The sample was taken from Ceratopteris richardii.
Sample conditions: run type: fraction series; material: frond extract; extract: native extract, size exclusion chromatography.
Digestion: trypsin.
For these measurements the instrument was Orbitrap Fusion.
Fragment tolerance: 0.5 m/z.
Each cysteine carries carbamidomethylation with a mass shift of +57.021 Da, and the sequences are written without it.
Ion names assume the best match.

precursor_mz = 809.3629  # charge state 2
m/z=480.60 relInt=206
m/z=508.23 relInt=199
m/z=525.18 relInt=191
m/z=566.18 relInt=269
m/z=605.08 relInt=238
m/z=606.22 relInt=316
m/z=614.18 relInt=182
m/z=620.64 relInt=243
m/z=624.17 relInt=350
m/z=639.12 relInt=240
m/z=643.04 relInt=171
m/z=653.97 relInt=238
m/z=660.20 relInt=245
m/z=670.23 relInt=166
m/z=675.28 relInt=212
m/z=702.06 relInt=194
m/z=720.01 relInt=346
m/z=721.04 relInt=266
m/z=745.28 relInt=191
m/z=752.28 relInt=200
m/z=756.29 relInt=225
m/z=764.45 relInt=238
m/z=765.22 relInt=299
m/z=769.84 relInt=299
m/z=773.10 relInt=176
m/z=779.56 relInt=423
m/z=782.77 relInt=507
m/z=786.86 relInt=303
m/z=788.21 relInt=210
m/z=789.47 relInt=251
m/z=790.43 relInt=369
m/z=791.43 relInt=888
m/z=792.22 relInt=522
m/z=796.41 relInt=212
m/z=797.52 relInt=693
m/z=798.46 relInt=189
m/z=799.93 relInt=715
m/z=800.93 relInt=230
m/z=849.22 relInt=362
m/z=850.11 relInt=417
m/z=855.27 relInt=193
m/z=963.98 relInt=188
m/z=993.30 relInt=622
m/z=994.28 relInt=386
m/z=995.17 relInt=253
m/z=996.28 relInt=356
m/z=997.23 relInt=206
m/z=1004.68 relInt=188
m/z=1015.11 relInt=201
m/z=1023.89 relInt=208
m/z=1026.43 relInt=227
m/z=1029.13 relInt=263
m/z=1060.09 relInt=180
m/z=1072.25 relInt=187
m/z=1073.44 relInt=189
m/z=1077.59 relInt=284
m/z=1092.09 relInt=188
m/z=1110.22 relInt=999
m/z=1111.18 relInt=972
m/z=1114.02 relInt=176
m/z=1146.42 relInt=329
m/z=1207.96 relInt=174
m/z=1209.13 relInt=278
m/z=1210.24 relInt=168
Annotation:
- 606.22: y6
- 720.01: y7
- 849.22: y8
- 996.28: y9
- 1110.22: y10
- 508.23: b5
- 752.28: b7-NH3
- 605.08: b6-NH3 or y11++
- 799.93: parent-H2O++
- 997.23: y9 13C
Top candidate: GFGFVNFENSDDAAK [fairly high, 90%]
Mods: none
Mass error: +0.3 ppm
Explained intensity: 20%
Bond coverage: 5 of 14
Neutral mass: 1616.711 Da